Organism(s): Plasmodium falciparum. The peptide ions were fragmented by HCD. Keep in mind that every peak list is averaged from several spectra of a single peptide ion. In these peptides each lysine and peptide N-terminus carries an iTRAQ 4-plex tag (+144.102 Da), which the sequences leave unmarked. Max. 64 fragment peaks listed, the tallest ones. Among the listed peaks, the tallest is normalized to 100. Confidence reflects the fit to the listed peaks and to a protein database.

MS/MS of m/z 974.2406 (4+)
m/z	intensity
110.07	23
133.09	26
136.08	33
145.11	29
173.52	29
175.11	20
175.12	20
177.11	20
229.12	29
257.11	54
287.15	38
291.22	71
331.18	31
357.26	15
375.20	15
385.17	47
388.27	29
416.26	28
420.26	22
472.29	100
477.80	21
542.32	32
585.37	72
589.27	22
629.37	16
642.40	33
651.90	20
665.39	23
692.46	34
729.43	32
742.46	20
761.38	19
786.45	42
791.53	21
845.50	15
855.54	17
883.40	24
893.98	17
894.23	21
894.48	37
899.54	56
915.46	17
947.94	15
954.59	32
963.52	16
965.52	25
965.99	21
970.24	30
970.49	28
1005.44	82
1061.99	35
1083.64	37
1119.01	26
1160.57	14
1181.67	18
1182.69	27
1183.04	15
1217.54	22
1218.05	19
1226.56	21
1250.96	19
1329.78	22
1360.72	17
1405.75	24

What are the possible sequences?
TGITEDNYNDRLNDEDINQSIFVEYVKEK (99%)

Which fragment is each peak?
291.22 y1; 420.26 y2; 692.46 y3; 791.53 y4; 954.59 y5; 477.80 y5++; 1083.64 y6; 542.32 y6++; 1182.69 y7; 1329.78 y8; 665.39 y8++; 416.26 b3; 761.38 b6; 883.40 b14++; 947.94 b15++; 1005.44 b16++; 1061.99 b17++; 1119.01 b18++; 1183.04 b19++; 1226.56 b20++; 1217.54 b20-H2O++; 1218.05 b20-NH3++; 388.27 a3; 136.08 Imm-Y; 145.11 tag ion

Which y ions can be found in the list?
y1, y2, y3, y4, y5, y6, y7 and y8.

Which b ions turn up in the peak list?
b3, b6, b14, b15, b16, b17, b18, b19 and b20.

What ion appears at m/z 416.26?
The ion observed at m/z 416.26 is b3. It represents the first 3 residues (TGI), charge 1+.